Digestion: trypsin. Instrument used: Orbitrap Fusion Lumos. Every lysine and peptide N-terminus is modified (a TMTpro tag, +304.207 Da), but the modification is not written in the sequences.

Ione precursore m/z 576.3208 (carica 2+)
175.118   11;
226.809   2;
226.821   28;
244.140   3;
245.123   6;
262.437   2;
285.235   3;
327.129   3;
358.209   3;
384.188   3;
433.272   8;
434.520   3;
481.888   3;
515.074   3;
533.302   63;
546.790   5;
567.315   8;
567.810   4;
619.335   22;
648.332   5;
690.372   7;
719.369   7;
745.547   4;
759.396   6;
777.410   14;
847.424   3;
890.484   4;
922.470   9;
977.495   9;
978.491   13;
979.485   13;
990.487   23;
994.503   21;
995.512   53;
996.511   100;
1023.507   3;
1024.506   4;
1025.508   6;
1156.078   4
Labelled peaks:
* 175.12 = y1
* 533.30 = y5
* 648.33 = y6
* 719.37 = y7
* 433.27 = b1
* 619.34 = b3
* 690.37 = b4
* 777.41 = b5
* 890.48 = b6
* 244.14 = y2-H2O
* 245.12 = y2-NH3
* 358.21 = y3-NH3
* 759.40 = b5-H2O
* 567.32 = parent-H2O^2
* 567.81 = parent-NH3^2
Proposed sequence: QADASISR, almost certain
Mods: only the fixed ones | Molecular formula: C41[13C]7H83N13[15N]2O17 | Theoretical neutral mass: 1150.6267 Da | Bond coverage: 7 of 7 | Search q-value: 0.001 | Precursor neutral mass: 1150.627 Da | Order taken from the database: none